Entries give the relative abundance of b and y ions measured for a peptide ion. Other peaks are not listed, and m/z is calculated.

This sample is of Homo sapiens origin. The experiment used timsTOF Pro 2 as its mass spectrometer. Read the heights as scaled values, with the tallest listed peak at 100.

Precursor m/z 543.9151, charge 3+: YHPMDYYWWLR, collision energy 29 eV
301.1295 (48) <b2>
474.2823 (55) <y3>
529.2228 (13) <b4>
644.2497 (48) <b5>
660.3616 (70) <y4>
807.3130 (100) <b6>
823.4250 (30) <y5>
970.3763 (35) <b7>
986.4883 (17) <y6>
1101.5153 (19) <y7>

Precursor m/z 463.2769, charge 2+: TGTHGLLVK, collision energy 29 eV
359.2653 (36) <y3>
397.1830 (100) <b4>
454.2045 (80) <b5>
529.3708 (42) <y5>
567.2885 (64) <b6>
666.4297 (49) <y6>
680.3726 (60) <b7>
767.4774 (50) <y7>
779.4410 (46) <b8>
824.4988 (51) <y8>

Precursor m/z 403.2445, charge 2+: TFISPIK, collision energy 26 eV
260.1969 (74) <y2>
357.2496 (100) <y3>
444.2816 (40) <y4>
449.2395 (77) <b4>
557.3657 (78) <y5>
704.4341 (37) <y6>

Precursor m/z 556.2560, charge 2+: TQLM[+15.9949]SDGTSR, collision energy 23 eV
230.1135 (99) <b2>
420.2201 (38) <y4>
535.2471 (93) <y5>
622.2791 (43) <y6>
769.3145 (56) <y7>
882.3986 (100) <y8>

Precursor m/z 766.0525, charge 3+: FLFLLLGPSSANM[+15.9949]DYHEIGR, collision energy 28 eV
261.1598 (54) <b2>
408.2282 (38) <b3>
521.3123 (36) <b4>
611.2695 (46) <y10^2>
634.3963 (82) <b5>
746.8279 (100) <y13^2>
747.4803 (69) <b6>
775.3386 (74) <y14^2>
804.5018 (65) <b7>
831.8807 (44) <y15^2>
888.4227 (68) <y16^2>
889.4163 (58) <y7>
944.9647 (54) <y17^2>
1018.4990 (31) <y18^2>
1150.4946 (27) <y9>
1308.5637 (34) <y11>

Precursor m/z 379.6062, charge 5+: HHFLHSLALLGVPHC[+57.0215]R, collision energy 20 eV
275.1251 (45) <b2>
285.1343 (100) <y4^2>
334.6685 (8) <y5^2>
363.1792 (37) <y6^2>
380.1879 (43) <b6^2>
436.7299 (32) <b7^2>
472.2085 (24) <y3>
472.2485 (66) <b8^2>
569.2613 (33) <y4>
672.3365 (23) <b5>
725.3511 (39) <y6>
872.4526 (32) <b7>

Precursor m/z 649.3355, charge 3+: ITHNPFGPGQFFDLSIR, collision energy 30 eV
352.1979 (51) <b3>
375.2350 (65) <y3>
432.7218 (79) <b8^2>
449.2451 (86) <y7^2>
461.2325 (38) <b9^2>
466.2408 (57) <b4>
488.3191 (55) <y4>
563.2936 (23) <b5>
590.3115 (56) <y10^2>
603.3461 (66) <y5>
618.8222 (52) <y11^2>
710.3621 (100) <b6>
740.8828 (35) <y13^2>
750.4145 (94) <y6>
767.3835 (85) <b7>
897.4828 (64) <y7>
921.4577 (27) <b9>
1025.5415 (43) <y8>
1049.5164 (27) <b10>
1082.5629 (12) <y9>
1236.6372 (49) <y11>

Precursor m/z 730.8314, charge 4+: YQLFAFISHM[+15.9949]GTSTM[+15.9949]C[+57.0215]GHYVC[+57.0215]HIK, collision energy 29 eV
292.1292 (73) <b2>
405.2133 (62) <b3>
554.2847 (68) <b9^2>
557.2864 (80) <y4>
660.7859 (23) <y10^2>
1019.4235 (76) <y17^2>
1185.0183 (100) <y20^2>

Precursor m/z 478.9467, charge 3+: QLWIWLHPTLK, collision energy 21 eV
447.7634 (99) <y7^2>
458.2973 (81) <y4>
504.3055 (81) <y8^2>
595.3562 (93) <y5>
597.3452 (100) <y9^2>
708.4403 (68) <y6>
894.5196 (92) <y7>

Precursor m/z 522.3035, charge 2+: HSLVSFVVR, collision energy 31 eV
225.0982 (39) <b2>
338.1823 (34) <b3>
437.2507 (37) <b4>
520.3242 (20) <y4>
607.3562 (100) <y5>
671.3511 (23) <b6>
706.4246 (28) <y6>
770.4196 (26) <b7>
819.5087 (58) <y7>
906.5407 (34) <y8>

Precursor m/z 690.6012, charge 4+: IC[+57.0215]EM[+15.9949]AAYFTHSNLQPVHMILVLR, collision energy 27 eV
274.1220 (88) <b2>
550.2000 (73) <b4>
613.4396 (96) <y5>
744.4800 (100) <y6>
881.5389 (67) <y7>
1077.6602 (58) <y9>
1205.7188 (13) <y10>
1240.5126 (44) <b10>

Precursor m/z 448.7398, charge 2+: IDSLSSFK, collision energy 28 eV
316.1503 (37) <b3>
381.2133 (21) <y3>
468.2453 (72) <y4>
516.2664 (32) <b5>
581.3293 (53) <y5>
668.3614 (56) <y6>
783.3883 (100) <y7>